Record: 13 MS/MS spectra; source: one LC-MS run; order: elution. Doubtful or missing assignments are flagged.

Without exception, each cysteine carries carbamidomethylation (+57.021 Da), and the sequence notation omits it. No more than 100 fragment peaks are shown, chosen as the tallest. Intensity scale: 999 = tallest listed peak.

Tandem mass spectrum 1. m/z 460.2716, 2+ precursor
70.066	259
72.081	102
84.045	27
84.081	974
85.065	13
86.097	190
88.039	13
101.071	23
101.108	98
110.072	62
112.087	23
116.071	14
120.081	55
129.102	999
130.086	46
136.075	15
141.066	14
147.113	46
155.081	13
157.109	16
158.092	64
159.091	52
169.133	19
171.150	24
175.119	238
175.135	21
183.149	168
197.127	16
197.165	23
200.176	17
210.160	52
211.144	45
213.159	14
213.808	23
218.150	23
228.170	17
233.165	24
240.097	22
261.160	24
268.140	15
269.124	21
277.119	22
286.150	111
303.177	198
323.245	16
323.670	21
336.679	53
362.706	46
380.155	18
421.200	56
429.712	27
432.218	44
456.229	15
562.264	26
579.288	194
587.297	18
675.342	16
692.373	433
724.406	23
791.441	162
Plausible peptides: no confident match

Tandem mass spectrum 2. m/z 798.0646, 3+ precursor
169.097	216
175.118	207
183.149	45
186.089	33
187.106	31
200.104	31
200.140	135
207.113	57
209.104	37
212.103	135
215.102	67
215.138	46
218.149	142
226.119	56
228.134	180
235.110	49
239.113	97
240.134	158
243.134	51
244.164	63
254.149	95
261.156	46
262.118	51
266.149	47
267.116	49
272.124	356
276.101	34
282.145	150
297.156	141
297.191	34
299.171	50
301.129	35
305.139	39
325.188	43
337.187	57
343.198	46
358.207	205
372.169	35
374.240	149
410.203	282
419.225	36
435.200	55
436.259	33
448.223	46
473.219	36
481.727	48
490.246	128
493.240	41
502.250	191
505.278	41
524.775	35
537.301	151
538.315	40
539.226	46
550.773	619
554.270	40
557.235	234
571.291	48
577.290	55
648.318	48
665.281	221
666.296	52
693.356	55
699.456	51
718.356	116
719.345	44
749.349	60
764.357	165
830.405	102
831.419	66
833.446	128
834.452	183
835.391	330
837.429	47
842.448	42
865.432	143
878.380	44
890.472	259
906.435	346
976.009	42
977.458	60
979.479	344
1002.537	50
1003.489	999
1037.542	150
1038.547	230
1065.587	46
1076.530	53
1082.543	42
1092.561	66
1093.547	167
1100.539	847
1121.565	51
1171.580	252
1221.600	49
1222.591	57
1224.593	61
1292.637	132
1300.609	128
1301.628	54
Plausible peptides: unidentified

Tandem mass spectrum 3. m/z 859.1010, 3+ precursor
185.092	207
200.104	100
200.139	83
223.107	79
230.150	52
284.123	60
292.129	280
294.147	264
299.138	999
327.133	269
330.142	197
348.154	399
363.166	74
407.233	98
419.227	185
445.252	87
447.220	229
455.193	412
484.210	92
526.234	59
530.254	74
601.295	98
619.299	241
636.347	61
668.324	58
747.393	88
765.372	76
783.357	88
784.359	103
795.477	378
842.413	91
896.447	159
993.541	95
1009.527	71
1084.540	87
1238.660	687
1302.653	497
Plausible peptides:
* YYQAPSYVTAKPGEAEALDILM[+15.9949]K as its M+1 isotope (prob. 0.90)
Molecular formula: C117H180N26O37S
Backbone bonds with an ion: 6 of 22
Source protein: Zinc protease (SAMN04488557_2613, A0A1I7NLN6)
Assignments: a2 at 299.138; y12-CH4SO at 1238.660; y12 at 1302.653; b3 at 455.193; internal PSY at 348.154; b2 at 327.133; y2 at 294.147; internal PSY-H2O at 330.142; y3 at 407.233; b20 2+ at 1084.540; internal YQA at 363.166; internal PGE at 284.123; b4 at 526.234; y2-CH4SO at 230.150

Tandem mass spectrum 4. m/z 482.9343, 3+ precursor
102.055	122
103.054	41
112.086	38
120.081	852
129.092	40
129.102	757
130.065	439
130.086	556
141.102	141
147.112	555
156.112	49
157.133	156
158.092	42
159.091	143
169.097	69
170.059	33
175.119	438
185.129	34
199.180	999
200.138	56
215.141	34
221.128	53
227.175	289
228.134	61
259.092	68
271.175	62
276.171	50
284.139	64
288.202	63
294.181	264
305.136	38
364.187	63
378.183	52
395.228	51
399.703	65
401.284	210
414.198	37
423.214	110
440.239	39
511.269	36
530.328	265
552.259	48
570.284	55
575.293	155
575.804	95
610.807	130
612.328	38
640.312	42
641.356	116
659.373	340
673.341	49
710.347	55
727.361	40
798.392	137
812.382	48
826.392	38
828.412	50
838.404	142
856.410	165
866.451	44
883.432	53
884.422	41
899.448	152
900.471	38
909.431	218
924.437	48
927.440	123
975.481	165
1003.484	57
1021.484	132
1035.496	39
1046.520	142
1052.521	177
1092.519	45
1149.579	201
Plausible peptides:
* IIAPWRE[+14.0157]WSFK (prob. 0.70)
Assignments: a2 at 199.180; imm F at 120.081; y1-H2O at 129.102; y1-NH3 at 130.086; y1 at 147.112; b2 at 227.175; y2 at 294.181; y8 at 1149.579; y7 at 1052.521; internal PWRE[+14.0157]WS at 856.410; internal IA-CO at 157.133; y8 2+ at 575.293; imm W at 159.091; internal AP-CO at 141.102; y9 2+ at 610.807; internal AP at 169.097; internal PW at 284.139; y3-NH3 at 364.187; y5 at 710.347; y2-H2O at 276.171; y6 at 866.451; internal PWR at 440.239; y7-NH3 at 1035.496; imm R-NH3 at 112.086; internal IA at 185.129

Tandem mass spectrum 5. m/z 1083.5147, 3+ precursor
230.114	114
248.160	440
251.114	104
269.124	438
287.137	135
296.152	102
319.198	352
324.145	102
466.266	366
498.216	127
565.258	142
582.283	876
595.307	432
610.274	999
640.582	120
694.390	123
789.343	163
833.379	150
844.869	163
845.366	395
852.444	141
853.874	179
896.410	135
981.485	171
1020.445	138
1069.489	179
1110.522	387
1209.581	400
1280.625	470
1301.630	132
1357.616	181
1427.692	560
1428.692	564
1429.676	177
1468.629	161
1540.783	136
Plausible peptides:
* GTQWHP[+15.9949]GAGVGMGTDHTIFAVEEGTVEFATK as its M+2 isotope (prob. 0.65)
* GTQWHPGAGVGM[+15.9949]GTDHTIFAVEEGTVEFATK as its M+2 isotope (prob. 0.35)
Source protein: Large ribosomal subunit protein bL27 (rpmA, A0A1I7MTP5)
Assignments for the leading candidate: b5 at 610.274; y13 iso1 at 1428.692; y13 at 1427.692; y12 at 1280.625; y2 at 248.160; b3-H2O at 269.124; y5 at 595.307; y11 at 1209.581; b17-NH3 2+ at 845.366; y10 at 1110.522; y4 at 466.266; y3 at 319.198; b17 2+ at 853.874; y9 at 981.485; b17-H2O 2+ at 844.869; b15 at 1468.629; b8-H2O at 833.379; y8 at 852.444; y14 at 1540.783; b3 at 287.137; internal TQ at 230.114; internal HP[+15.9949] at 251.114; internal WH-CO at 296.152; internal WH at 324.145

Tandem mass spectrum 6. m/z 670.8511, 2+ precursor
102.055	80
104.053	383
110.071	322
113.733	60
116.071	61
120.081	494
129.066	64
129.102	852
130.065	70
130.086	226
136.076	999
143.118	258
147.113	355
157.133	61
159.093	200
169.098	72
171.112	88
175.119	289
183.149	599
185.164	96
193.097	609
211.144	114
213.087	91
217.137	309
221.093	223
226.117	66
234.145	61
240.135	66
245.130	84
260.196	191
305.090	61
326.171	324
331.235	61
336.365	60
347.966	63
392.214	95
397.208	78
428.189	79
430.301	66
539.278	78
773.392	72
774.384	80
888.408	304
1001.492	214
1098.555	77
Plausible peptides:
* AGLPLDAYFSASK as its M+1 isotope (prob. 0.99)
Molecular formula: C62H94N14O19
Backbone bonds with an ion: 9 of 12
Source protein: ATP:glycerol 3-phosphotransferase (SAMN04488557_2710, A0A1I7NQ62)
Assignments: imm Y at 136.076; y1-H2O at 129.102; imm F at 120.081; y1 at 147.113; internal PLD at 326.171; y8 at 888.408; y1-NH3 at 130.086; y9 at 1001.492; y4 at 392.214; y5 at 539.278; internal PLDA at 397.208; y10 at 1098.555; y7 at 773.392; b2 at 129.066; y2 at 234.145

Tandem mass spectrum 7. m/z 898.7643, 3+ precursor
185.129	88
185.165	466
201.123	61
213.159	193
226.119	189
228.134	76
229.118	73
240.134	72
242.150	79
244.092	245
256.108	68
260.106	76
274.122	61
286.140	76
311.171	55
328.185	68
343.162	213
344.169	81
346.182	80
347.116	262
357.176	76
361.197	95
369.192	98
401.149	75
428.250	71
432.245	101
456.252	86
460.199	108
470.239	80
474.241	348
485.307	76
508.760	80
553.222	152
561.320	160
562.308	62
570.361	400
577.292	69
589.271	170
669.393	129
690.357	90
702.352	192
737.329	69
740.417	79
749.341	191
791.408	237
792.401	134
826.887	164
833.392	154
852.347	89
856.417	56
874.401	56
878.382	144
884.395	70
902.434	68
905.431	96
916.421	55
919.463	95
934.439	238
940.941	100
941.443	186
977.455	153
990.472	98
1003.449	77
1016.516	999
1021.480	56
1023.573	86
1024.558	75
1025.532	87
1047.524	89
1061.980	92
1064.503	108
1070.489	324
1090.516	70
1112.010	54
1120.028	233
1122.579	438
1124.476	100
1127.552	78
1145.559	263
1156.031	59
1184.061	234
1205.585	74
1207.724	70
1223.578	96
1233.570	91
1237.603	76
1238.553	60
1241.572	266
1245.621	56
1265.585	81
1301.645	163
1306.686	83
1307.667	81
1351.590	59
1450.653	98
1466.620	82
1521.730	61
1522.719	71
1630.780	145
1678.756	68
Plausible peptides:
* VLDGAVCVLDSNQGVEPQTETVWR + a sodium ion in place of a proton (+21.982 Da) (site open) (prob. 0.90)
Assignments: y8 at 1016.516; a2 at 185.165; y18 2+ at 1070.489; y22 2+ at 1241.572; y9 at 1145.559; internal DGA at 244.092; y6 at 791.408; y21 2+ at 1184.061; y19 2+ at 1120.028; internal DGAV at 343.162; b2 at 213.159; y16 2+ iso1 at 941.443; y11 at 1301.645; y4 at 561.320; y14 at 1630.780; b10 at 1064.503; y16 2+ at 940.941; b14 at 1450.653; y17 2+ at 990.472; y2 at 361.197; y7 at 919.463; y18-NH3 2+ at 1061.980; y5 at 690.357; b5 at 456.252; y2-NH3 at 344.169; b12 at 1265.585; y8 2+ at 508.760; y9-H2O at 1127.552; internal LDG at 286.140; internal GAV at 228.134; internal LDGA at 357.176; a5 at 428.250; y15 2+ at 884.395; y7-NH3 at 902.434; b3 at 328.185; b16 at 1678.756

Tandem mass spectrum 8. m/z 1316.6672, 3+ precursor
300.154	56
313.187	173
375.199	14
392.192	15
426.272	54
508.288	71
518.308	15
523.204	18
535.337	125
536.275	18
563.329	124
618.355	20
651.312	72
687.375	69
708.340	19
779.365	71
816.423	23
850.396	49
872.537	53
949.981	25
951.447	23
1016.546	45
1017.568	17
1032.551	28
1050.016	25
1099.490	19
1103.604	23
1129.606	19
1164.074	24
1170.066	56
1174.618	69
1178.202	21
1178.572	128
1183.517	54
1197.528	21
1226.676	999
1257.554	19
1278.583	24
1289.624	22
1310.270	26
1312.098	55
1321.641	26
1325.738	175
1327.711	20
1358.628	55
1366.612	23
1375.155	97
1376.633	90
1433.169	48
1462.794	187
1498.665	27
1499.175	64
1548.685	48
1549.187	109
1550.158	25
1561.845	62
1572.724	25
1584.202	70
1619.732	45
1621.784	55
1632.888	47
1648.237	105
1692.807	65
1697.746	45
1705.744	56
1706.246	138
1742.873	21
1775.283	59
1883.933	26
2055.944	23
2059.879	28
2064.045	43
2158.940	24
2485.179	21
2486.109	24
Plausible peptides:
* AIQLHPLVCAAFNADFDGDQMAVHVPLSLEAQLEAR as its M+1 isotope (prob. 0.98)
Molecular formula: C174H272N48O53S2
Backbone bonds with an ion: 20 of 35
Assignments: y11 at 1226.676; y13 at 1462.794; y12 at 1325.738; b3 at 313.187; a5 at 535.337; b5 at 563.329; b11 at 1174.618; y6 at 687.375; y31 2+ at 1692.807; y14 at 1561.845; b15 at 1621.784; b4 at 426.272; b8 at 872.537; y15 at 1632.888; y9 at 1016.546; y19 at 2064.045; b9 at 1032.551; b17 at 1883.933; b19 at 2055.944; b10 at 1103.604; y7 at 816.423; b23 at 2485.179; y10 at 1129.606; y3 at 375.199

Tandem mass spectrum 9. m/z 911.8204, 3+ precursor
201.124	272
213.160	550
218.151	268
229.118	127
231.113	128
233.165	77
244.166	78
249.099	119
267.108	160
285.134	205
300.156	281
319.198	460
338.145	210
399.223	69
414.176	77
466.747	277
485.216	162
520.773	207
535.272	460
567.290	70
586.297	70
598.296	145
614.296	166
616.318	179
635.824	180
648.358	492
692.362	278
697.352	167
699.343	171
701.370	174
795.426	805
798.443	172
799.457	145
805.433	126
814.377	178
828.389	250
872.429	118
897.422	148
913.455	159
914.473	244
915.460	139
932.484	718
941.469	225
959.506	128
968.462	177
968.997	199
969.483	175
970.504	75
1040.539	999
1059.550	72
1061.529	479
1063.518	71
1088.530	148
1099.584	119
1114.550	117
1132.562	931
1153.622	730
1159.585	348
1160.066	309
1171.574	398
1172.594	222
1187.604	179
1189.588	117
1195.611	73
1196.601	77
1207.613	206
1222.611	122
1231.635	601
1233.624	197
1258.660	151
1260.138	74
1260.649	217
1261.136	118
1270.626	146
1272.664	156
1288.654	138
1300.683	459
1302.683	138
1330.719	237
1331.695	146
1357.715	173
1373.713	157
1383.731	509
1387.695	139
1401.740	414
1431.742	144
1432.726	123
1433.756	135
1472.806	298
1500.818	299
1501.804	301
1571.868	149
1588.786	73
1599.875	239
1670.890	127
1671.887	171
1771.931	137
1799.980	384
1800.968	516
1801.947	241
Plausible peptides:
* IVQ[+0.9840]GLQREDLFTVVAEHFLTDTAK as its M+2 isotope (prob. 0.90)
Molecular formula: C123H195N31O39
Backbone bonds with an ion: 16 of 23
Assignments: b9 at 1040.539; y10 at 1132.562; y7 at 795.426; b10 at 1153.622; y8 at 932.484; y11 at 1231.635; b2 at 213.160; b16 iso1 at 1800.968; b12-H2O at 1383.731; y6 at 648.358; y9 at 1061.529; y3 at 319.198; y5 at 535.272; b11 at 1300.683; b12 at 1401.740; b16 at 1799.980; b13 at 1500.818; a13 at 1472.806; internal Q[+0.9840]GL at 300.156; b12-H2O 2+ at 692.362; y8 2+ at 466.747; y2-NH3 at 201.124; y2 at 218.151; y8-H2O at 914.473; b14 at 1599.875; y12 at 1330.719; y22 2+ iso1 at 1260.649; internal AEH at 338.145; b9 2+ at 520.773; internal HF at 285.134; b17 2+ at 968.997; y11 2+ at 616.318; b12 2+ at 701.370; b15 iso1 at 1671.887; internal AEHF at 485.216; internal EH at 267.108; y13 at 1431.742; y8-NH3 at 915.460; b15 at 1670.890; internal VQ[+0.9840] at 229.118; internal EH-H2O at 249.099; y10-H2O at 1114.550; internal EHF at 414.176; y22 2+ at 1260.138; y21 2+ at 1195.611; b4 at 399.223

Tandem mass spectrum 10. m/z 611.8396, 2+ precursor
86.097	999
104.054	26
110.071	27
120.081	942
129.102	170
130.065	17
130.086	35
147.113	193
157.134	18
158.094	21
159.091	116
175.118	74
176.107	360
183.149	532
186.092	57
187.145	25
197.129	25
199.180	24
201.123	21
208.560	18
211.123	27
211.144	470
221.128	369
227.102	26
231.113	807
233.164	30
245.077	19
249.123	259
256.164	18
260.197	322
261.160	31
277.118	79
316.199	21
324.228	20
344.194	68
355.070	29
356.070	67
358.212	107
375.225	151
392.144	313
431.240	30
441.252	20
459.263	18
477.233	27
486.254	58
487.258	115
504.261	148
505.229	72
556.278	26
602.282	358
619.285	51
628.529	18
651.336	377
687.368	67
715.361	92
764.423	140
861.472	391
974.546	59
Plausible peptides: no reliable match

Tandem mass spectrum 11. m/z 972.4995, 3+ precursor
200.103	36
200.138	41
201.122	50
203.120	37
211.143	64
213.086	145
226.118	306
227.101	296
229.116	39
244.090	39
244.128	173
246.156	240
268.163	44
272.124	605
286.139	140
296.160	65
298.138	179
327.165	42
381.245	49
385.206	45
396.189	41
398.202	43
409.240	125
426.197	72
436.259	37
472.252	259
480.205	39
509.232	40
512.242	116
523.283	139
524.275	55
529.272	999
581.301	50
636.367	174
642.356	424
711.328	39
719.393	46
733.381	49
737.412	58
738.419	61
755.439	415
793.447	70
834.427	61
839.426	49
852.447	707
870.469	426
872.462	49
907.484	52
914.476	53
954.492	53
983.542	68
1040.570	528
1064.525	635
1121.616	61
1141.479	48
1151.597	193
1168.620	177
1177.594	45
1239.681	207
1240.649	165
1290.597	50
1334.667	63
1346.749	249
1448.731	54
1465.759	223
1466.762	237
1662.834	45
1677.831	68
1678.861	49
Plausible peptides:
* N[+0.9840]GVLPPTLNLTDPDPEAEGLDLIGPEAR as its M+1 isotope (prob. 0.90)
Molecular formula: C127H204N32O46
Backbone bonds with an ion: 15 of 27
Source protein: 3-oxoacyl-[acyl-carrier-protein] synthase 2 (SAMN04488557_0079, A0A1I7MTL8)
Assignments: y5 at 529.272; y8-H2O at 852.447; b3 at 272.124; y10 at 1040.570; y8 at 870.469; y6 at 642.356; y7 at 755.439; internal PE at 227.101; y4 at 472.252; y2 at 246.156; y14 at 1466.762; y11-H2O at 1151.597; internal PEA at 298.138; internal PPTLNL at 636.367; a3 at 244.128; y12 at 1240.649; internal DP at 213.086; internal GLD at 286.139; internal PPTLN at 523.283; y5-NH3 at 512.242; b8 at 793.447; y9 at 983.542; internal PPT at 296.160; internal LP at 211.143; y7-NH3 at 738.419; b11 at 1121.616; b14 at 1448.731; b9 at 907.484; internal LD-CO at 201.122; b4 at 385.206; internal IGP at 268.163; internal LD at 229.116

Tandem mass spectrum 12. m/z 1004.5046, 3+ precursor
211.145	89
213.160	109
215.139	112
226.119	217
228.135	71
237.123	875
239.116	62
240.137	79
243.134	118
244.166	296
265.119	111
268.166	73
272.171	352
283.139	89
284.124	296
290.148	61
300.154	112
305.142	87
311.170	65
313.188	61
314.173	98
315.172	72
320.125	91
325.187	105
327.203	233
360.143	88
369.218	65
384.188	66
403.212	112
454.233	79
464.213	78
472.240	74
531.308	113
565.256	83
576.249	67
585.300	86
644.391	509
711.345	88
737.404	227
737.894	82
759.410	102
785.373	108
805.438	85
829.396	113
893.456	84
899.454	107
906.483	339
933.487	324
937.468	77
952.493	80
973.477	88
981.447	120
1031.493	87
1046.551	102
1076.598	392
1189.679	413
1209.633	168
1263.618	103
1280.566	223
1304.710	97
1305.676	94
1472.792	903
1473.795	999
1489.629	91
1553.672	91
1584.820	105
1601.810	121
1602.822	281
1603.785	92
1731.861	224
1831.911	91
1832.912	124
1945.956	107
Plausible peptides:
* TYGDGVSALEALTEEPADLGIFDIKMPR as its M+3 isotope (prob. 0.90)
Molecular formula: C133H210N32O45S
Backbone bonds with an ion: 13 of 27
Assignments: y13 iso1 at 1473.795; y13 at 1472.792; a2 at 237.123; y5 at 644.391; y10 at 1189.679; y9 at 1076.598; y2 at 272.171; y7 at 906.483; internal PAD at 284.124; y14 iso1 at 1602.822; y16 iso1 at 1832.912; y14 at 1601.810; y4 at 531.308; y3 at 403.212; internal ADL at 300.154; b2 at 265.119; y14-NH3 at 1584.820; y6 at 759.410; internal ALE at 314.173; y11 at 1304.710; y16 at 1831.911

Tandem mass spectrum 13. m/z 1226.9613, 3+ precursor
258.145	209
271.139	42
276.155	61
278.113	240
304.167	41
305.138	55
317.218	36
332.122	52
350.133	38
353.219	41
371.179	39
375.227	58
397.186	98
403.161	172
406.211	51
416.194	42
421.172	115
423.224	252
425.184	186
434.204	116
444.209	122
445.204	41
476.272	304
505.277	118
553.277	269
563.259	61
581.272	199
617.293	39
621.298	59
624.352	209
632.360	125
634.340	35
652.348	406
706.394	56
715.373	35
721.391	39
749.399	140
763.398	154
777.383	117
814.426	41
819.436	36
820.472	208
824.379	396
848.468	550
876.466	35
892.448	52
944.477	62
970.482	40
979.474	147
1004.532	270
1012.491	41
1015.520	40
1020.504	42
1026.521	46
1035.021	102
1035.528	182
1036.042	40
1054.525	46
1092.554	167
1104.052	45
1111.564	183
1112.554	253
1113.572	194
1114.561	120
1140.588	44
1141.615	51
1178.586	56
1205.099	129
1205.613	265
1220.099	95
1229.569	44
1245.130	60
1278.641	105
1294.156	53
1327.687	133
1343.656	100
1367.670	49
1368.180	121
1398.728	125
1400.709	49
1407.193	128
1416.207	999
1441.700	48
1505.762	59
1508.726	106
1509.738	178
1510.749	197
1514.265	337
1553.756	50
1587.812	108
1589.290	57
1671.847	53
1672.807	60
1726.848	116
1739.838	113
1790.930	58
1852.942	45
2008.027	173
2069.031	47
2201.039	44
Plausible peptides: no confident match

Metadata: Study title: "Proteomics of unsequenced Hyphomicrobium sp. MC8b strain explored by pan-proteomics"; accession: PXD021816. Taxonomy: Hyphomicrobium sp. MC8b. The sample: strain: MC8b; material: cells; medium: mineral minimal medium; time: exponential phase; genome: PRJEB40967. Protease for the digest: trypsin. Tandem mass spectra were obtained on Q Exactive HF.